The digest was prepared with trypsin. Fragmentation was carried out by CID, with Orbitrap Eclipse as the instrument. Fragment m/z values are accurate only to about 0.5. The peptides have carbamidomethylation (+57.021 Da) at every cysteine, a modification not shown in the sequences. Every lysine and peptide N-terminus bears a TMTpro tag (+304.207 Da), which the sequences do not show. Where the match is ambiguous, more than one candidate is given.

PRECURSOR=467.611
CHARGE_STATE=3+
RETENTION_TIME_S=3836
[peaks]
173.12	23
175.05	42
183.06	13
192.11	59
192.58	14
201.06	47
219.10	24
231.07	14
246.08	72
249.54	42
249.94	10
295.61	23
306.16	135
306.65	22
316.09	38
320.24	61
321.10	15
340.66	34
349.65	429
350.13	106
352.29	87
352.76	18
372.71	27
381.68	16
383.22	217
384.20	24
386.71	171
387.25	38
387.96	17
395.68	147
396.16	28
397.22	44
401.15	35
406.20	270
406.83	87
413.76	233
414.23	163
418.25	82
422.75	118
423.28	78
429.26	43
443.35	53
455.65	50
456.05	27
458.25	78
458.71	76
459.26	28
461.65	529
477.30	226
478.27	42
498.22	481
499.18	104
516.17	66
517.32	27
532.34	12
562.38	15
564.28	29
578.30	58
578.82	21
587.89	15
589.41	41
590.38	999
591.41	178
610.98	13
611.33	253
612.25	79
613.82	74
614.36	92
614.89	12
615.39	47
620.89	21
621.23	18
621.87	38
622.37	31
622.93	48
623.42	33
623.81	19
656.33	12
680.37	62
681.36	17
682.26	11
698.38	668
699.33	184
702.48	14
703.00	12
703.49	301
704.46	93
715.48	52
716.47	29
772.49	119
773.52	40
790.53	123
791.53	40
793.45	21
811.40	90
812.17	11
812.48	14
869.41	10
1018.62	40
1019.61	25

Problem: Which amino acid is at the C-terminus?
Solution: Arginine [R].

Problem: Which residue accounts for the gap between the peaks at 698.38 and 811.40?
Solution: Taking the difference yields 113.02, in agreement with leucine or isoleucine (L/I), residue mass 113.08.

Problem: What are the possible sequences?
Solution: TALLSLDHAR (0.99)

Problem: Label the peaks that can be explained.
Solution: 590.38 -> b3, 698.38 -> y6, 461.65 -> prec-H2O 3+, 498.22 -> y4, 349.65 -> y6 2+, 703.49 -> b4, 406.20 -> b1 or y7 2+, 611.33 -> y5, 477.30 -> b2, 383.22 -> y3, 699.33 -> y6 13C, 591.41 -> b3 13C, 386.71 -> b5-H2O 2+, 395.68 -> b5 2+, 306.16 -> y5 2+, 790.53 -> b5, 772.49 -> b5-H2O, 499.18 -> y4 13C, 704.46 -> b4 13C, 811.40 -> y7, 352.29 -> b4 2+, 612.25 -> y5 13C, 613.82 -> b9 2+, 246.08 -> y2, 680.37 -> y6-H2O, 578.30 -> b8 2+, 175.05 -> y1, 478.27 -> b2 13C, 791.53 -> b5 13C, 1018.62 -> b7, 773.52 -> b5-H2O 13C, 1019.61 -> b7 13C, 384.20 -> y3 13C, 793.45 -> y7-H2O, 681.36 -> y6-H2O 13C

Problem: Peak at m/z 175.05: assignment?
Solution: You are looking at y1 at m/z 175.05, which corresponds to the last residue (R), charge 1+.